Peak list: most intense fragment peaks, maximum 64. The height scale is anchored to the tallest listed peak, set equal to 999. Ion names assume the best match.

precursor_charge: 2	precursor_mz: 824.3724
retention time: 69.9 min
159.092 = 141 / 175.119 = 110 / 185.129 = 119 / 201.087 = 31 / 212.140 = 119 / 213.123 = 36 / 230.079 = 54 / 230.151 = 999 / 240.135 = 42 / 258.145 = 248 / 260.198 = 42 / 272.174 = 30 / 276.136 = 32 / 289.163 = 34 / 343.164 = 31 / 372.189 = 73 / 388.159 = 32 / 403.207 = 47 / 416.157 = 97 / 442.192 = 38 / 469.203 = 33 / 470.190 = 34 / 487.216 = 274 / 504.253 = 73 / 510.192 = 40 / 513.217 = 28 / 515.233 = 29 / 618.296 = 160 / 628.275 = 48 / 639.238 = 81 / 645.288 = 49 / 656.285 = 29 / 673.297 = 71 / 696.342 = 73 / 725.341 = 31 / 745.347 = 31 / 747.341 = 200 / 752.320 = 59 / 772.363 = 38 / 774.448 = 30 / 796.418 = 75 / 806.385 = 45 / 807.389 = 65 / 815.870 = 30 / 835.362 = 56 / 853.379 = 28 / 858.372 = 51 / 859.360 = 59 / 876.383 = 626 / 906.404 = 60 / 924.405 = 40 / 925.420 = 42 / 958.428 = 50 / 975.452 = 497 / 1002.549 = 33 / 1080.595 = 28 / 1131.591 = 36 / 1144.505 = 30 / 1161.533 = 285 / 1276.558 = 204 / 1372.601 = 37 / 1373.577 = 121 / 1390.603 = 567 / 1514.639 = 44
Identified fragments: 175.119 = y1 +R; 289.163 = y2 +N; 403.207 = y3 +N; 504.253 = y4 +T; 618.296 = y5 +N; 747.341 = y6 +E; 876.383 = y7 +E; 975.452 = y8 +V; 1161.533 = y9 +W; 1276.558 = y10 +D; 1390.603 = y11 +N; 258.145 = b2 +[Carbamidomethyl]-SI; 372.189 = b3 +N; 487.216 = b4 +D; 673.297 = b5 +W; 772.363 = b6 +V; 858.372 = y7-H2O; 859.360 = y7-NH3; 958.428 = y8-NH3; 1372.601 = y11-H2O; 1373.577 = y11-NH3; 240.135 = b2-H2O; 469.203 = b4-H2O; 470.190 = b4-NH3; 230.151 = a2; 230.079 = internal ND; 343.164 = internal IND; 416.157 = internal NDW; 159.092 = W immonium
First choice: [Carbamidomethyl]-SINDWVEENTNNR
Estimated probability: 0.50
Other possibilities: nothing close

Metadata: Species of origin: Bombyx mori. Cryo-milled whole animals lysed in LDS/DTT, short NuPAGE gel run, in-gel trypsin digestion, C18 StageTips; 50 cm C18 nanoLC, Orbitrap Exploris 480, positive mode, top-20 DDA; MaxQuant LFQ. Sample details: material: whole animal; time: pupa, day 3 post-pupation; stage: pupa. Digest: trypsin. These are HCD spectra acquired on Orbitrap Exploris 480.